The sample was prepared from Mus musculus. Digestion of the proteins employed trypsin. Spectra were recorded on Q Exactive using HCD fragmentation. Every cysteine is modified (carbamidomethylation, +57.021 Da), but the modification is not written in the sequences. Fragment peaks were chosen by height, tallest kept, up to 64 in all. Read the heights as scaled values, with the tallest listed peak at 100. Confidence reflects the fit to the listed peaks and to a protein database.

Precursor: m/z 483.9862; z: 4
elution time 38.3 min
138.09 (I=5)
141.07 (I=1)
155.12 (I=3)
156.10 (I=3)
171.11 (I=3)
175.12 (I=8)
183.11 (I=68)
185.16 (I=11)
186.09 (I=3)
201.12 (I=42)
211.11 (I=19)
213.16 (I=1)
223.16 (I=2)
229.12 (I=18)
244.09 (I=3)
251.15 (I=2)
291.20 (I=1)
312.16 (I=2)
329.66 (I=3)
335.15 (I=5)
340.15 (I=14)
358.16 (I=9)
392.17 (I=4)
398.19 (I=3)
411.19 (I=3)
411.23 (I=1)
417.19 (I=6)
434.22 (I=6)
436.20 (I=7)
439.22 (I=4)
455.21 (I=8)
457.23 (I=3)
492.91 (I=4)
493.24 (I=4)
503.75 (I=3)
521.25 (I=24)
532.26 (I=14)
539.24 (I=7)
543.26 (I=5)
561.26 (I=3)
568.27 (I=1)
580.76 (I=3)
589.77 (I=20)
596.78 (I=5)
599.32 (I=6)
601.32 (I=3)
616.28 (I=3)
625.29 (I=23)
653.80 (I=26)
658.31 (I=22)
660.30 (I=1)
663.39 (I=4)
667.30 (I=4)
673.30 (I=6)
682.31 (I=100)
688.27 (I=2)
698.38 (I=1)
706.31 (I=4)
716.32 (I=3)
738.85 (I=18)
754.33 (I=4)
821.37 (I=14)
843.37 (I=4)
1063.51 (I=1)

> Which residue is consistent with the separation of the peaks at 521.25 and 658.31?
Delta = 137.06; match: histidine (H) (residue mass 137.06).

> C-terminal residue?
Residue: arginine (R).

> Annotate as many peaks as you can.
y(1) at 175.12, y(2) at 335.15, y(3) at 434.22, y(4) at 521.25, y(5) at 658.31, y(5)(2+) at 329.66, y(6) at 821.37, y(6)(2+) at 411.19, y(7) at 1063.51, y(7)(2+) at 532.26, y(8)(2+) at 589.77, y(9)(2+) at 625.29, y(9)(3+) at 417.19, y(10)(2+) at 653.80, y(10)(3+) at 436.20, y(11)(2+) at 682.31, y(11)(3+) at 455.21, y(12)(2+) at 738.85, y(12)(3+) at 492.91, b(2) at 229.12, b(3) at 358.16, b(4) at 457.23, y(8)-18(2+) at 580.76, y(9)-18(2+) at 616.28, y(11)-18(2+) at 673.30, b(2)-18 at 211.11, b(3)-18 at 340.15, b(4)-18 at 439.22, a(2) at 201.12, IG internal at 171.11, VI-28 internal at 185.16, GGA internal at 186.09, VI internal at 213.16, GAD internal at 244.09, y(12)(3+)+i at 493.24

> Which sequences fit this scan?
* EVEVIGGADK[GG]YHSVCR	0.99

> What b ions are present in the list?
b2, b3 and b4.